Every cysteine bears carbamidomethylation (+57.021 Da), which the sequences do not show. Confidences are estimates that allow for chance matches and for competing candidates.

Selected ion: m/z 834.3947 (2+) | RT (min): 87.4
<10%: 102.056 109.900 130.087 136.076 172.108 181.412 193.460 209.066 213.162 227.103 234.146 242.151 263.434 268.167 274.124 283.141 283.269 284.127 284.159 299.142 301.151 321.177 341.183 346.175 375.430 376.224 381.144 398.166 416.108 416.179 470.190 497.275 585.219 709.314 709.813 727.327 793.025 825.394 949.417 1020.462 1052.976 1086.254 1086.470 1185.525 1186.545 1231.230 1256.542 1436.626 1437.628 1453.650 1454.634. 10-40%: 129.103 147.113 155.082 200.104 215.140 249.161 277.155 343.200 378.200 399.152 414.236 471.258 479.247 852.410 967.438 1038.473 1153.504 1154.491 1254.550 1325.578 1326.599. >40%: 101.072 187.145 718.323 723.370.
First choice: TIQATDADEPFTGSSK
Probability correct: 99%
Other contenders: none in contention
Mods: none | Chemical formula: C70H110N18O29 | Monoisotopic mass: 1666.7686 Da | Mass error: +3.7 ppm | Source protein: Cadherin-17 (CDH17, Q12864) | Taxon: Homo sapiens | Neutral mass: 1666.775 Da | Order not fixed by the main ion series: T1-I2, P10-F11
Peak identities:
m/z 101.072: immonium Q
m/z 102.056: immonium E
m/z 129.103: y1-H2O
m/z 130.087: y1-NH3
m/z 147.113: y1
m/z 172.108: internal QA-CO
m/z 187.145: a2
m/z 200.104: internal QA
m/z 215.140: b2
m/z 227.103: internal EP
m/z 234.146: y2
m/z 242.151: internal IQ
m/z 283.141: internal QAT-H2O
m/z 301.151: internal QAT
m/z 321.177: y3
m/z 343.200: b3
m/z 346.175: internal PFT
m/z 378.200: y4
m/z 414.236: b4
m/z 416.179: internal QATD
m/z 479.247: y5
m/z 497.275: b5-H2O
m/z 718.323: y14-H2O^2+
m/z 723.370: y7
m/z 727.327: y14^2+
m/z 825.394: precursor-H2O^2+
m/z 852.410: y8
m/z 967.438: y9
m/z 1020.462: y10-H2O
m/z 1038.473: y10
m/z 1153.504: y11
m/z 1254.550: y12
m/z 1325.578: y13
m/z 1436.626: y14-NH3
m/z 1437.628: y14-NH3 isotope
m/z 1453.650: y14

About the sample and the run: Sample source (organism): Homo sapiens. Spectra were acquired by HCD fragmentation.